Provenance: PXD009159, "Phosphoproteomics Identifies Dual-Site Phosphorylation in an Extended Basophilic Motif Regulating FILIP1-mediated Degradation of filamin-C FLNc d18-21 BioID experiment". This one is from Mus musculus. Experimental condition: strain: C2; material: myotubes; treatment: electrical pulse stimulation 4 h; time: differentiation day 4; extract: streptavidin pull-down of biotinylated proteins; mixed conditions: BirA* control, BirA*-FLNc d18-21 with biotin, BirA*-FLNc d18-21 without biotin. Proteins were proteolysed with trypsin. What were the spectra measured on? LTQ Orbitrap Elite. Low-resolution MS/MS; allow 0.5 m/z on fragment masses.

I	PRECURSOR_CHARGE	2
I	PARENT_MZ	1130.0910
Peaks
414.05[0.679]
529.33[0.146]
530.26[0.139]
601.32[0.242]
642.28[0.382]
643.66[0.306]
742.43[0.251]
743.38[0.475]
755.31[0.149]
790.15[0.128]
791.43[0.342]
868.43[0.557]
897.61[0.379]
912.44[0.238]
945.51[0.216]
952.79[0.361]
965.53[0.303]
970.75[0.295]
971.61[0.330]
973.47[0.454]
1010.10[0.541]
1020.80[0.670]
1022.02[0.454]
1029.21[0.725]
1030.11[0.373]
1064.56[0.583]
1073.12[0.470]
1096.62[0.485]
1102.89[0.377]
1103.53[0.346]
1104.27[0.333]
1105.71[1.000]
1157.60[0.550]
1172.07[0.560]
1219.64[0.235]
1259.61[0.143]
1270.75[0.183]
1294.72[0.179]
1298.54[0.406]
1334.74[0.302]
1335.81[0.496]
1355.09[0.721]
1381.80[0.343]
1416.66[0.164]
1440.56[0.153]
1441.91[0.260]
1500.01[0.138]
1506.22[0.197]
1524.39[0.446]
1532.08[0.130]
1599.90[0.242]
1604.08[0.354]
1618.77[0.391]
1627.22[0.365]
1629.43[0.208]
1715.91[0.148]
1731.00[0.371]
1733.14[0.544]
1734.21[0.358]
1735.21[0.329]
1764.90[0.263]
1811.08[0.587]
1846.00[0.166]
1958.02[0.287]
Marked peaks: y4 529.33, y5 642.28, y6 743.38, y12 1416.66, y15 1733.14, y16 1846.00, y18^2 1029.21, b4 414.05, b10 1103.53, b18 1958.02, y15-17 1715.91, y15+i 1734.21
Proposed peptide: DSPNIQTSFLDNIATLNIFK[+8.0142] 85% / something else 15%
Modified residues: a heavy SILAC label on K20
Precursor mass error: +0.0 ppm
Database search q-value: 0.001
Organism: Mus musculus
Residues whose order the peaks leave open: D1-S2, P3-N4, Q6-S8, F9-L10, D11-A14, N17-I18, F19-K20